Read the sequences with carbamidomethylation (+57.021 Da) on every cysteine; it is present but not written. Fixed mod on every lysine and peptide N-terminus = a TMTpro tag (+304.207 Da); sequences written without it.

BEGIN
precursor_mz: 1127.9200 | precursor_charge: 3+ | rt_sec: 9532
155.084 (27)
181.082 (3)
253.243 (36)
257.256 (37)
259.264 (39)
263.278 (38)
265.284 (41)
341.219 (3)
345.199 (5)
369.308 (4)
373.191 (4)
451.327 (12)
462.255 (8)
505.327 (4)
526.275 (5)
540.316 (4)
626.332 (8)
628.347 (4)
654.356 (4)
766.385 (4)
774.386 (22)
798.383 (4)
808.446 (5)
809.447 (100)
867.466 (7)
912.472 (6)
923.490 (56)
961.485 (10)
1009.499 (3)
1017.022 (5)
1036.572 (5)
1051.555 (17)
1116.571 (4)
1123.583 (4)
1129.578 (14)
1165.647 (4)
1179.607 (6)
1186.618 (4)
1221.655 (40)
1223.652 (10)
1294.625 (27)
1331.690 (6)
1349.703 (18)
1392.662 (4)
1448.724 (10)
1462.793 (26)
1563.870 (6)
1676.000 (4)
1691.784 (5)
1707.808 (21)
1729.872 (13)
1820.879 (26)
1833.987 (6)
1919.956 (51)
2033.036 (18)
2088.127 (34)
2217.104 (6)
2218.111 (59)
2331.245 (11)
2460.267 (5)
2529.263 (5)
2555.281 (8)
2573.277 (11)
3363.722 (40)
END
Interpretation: SLCTNELGDPGVCLVLQGLQNPTCK 99%
Theoretical neutral mass: 3380.7388 Da; Mass error: -0.2 ppm; Explained intensity: 57%; From protein: Ribonuclease inhibitor (Rnh1, A0A061IDQ0); Neutral mass: 3380.738 Da; Residues whose order the peaks leave open: S1-L2, C3-E6, L7-G8, P10-G11, V12-C13, P22-C24
Fragment matches: 341.219 is int(VLQ) | 373.191 is int(VCL) | 451.327 is y1 | 462.255 is y5²⁺ | 505.327 is b2 | 526.275 is y6²⁺ | 626.332 is int(PGVCLV) | 809.447 is y4 | 923.490 is y5 | 1009.499 is b6 | 1051.555 is y6 | 1179.607 is b8 | 1221.655 is y8 | 1294.625 is b9 | 1331.690 is y9-H2O | 1349.703 is y9 | 1448.724 is b11 | 1462.793 is y10 | 1707.808 is b13 | 1820.879 is b14 | 1919.956 is b15 | 2033.036 is b16 | 2088.127 is y16 | 2218.111 is b18 | 2331.245 is b19 | 2555.281 is b21-H2O | 2573.277 is b21

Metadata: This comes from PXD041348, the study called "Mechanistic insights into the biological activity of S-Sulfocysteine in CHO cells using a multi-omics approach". Sampled organism(s): Cricetulus griseus. Sample details: run type: fraction series; strain: CHO-K1 GS; material: cells; extract: tryptic peptides, high pH reversed-phase fraction; fraction: fraction 4. The enzyme used for digestion was trypsin. The experiment used timsTOF Pro as its mass spectrometer.